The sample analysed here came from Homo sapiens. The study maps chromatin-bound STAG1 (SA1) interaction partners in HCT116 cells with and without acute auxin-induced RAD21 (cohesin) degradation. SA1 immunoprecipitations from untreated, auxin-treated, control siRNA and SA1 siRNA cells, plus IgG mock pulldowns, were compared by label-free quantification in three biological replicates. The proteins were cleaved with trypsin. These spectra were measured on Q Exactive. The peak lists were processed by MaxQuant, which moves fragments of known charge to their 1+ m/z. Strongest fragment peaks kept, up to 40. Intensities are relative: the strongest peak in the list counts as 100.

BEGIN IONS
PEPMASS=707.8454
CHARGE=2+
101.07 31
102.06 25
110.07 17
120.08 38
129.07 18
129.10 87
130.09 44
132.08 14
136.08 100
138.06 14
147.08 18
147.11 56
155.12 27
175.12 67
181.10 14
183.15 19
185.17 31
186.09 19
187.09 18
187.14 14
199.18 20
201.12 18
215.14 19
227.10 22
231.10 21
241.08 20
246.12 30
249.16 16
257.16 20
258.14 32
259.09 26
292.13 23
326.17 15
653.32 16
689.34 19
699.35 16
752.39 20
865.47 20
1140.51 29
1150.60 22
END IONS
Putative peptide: EEYQLVQVEQK with a sodium ion in place of a proton (+21.982 Da); the site is not settled
Match confidence: strong, 90%
Fragment assignments:
  101.07 imm. Q
  102.06 a1
  129.10 y1-H2O
  130.09 y1-NH3
  136.08 imm. Y
  147.11 y1
  231.10 a2
  241.08 b2-H2O
  257.16 y2-H2O
  258.14 y2-NH3
  259.09 b2
  653.32 y5
  752.39 y6
  865.47 y7
  1140.51 b9